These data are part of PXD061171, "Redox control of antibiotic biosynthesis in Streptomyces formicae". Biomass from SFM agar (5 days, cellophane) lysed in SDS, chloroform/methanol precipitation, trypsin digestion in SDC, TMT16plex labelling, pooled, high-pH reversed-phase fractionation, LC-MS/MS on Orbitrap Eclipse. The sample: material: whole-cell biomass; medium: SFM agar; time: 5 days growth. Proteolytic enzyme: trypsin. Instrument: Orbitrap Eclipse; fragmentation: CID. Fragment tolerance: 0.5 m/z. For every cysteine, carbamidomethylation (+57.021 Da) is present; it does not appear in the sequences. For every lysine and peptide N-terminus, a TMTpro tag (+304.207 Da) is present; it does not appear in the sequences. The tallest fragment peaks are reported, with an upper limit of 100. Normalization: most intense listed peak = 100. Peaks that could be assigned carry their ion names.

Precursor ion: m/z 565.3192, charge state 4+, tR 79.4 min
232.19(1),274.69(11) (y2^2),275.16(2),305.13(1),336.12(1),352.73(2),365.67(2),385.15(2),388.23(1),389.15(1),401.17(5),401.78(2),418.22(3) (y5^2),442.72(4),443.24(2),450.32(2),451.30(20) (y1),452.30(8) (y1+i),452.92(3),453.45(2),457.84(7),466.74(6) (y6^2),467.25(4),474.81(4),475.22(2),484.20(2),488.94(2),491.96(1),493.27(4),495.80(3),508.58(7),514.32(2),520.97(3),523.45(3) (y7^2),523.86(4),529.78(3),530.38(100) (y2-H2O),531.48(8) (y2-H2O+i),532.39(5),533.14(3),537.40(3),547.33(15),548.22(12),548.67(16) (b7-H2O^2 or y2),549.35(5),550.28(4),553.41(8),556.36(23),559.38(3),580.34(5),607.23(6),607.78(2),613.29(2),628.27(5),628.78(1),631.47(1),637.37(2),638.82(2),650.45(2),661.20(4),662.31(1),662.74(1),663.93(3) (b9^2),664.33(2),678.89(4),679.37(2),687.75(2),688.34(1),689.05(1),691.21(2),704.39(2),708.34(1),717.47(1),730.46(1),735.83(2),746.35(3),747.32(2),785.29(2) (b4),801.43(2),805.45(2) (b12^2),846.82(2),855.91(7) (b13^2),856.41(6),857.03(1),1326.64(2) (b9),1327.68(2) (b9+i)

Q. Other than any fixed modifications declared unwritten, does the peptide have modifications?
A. Modifications to report: none.

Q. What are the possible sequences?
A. YGPYVTEVLPEGTPK, probability 0.99

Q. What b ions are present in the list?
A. b4, b9, b12 and b13.